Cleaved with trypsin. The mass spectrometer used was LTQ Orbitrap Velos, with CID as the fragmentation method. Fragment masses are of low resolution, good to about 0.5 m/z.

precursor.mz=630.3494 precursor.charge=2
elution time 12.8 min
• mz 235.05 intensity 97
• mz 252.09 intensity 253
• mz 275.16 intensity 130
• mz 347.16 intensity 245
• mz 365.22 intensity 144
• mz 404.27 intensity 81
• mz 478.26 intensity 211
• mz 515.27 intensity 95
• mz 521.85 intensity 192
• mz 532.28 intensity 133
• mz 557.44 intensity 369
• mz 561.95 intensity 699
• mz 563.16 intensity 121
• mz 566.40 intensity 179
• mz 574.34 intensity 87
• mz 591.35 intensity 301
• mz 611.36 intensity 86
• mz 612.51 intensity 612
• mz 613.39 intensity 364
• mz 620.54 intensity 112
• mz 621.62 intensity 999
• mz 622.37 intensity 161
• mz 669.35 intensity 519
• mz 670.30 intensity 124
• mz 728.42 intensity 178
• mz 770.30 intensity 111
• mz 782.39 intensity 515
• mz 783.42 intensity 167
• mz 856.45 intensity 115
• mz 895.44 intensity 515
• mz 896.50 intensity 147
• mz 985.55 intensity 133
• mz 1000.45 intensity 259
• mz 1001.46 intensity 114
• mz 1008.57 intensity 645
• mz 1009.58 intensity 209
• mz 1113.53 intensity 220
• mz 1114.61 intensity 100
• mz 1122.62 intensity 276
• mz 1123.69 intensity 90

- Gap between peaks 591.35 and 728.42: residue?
  Measured gap 137.07 versus residue mass 137.06: a match to histidine (H).

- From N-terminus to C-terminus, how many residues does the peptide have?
  11 amino acid residues.

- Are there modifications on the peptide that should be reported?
  No, none to report.

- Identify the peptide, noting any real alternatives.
  * HNLLLHQEGAK 0.99

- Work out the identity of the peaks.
  b2-17 235.05, b2 252.09, y3 275.16, b3-18 347.16, b3 365.22, y4 404.27, b4 478.26, y5-17 515.27, b9(2+) 521.85, y5 532.28, b10(2+) 557.44, y10(2+) 561.95, b5-17 574.34, b5 591.35, precursor-18(2+) 621.62, y6 669.35, y6+i 670.30, b6 728.42, y7 782.39, y7+i 783.42, b7 856.45, y8 895.44, y8+i 896.50, b8 985.55, y9 1008.57, y9+i 1009.58, b10 1113.53, b10+i 1114.61, y10 1122.62, y10+i 1123.69

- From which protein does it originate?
  Catenin beta-1 (CTNNB1, P35222), residues 260 to 270.

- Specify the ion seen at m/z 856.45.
  Identity of m/z 856.45: b7 - the first 7 residues (HNLLLHQ), charge 1+.

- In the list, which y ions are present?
  y3, y4, y5, y6, y7, y8, y9 and y10.

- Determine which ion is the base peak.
  mz=621.62; ion=precursor-18(2+); description=the whole peptide after loss of water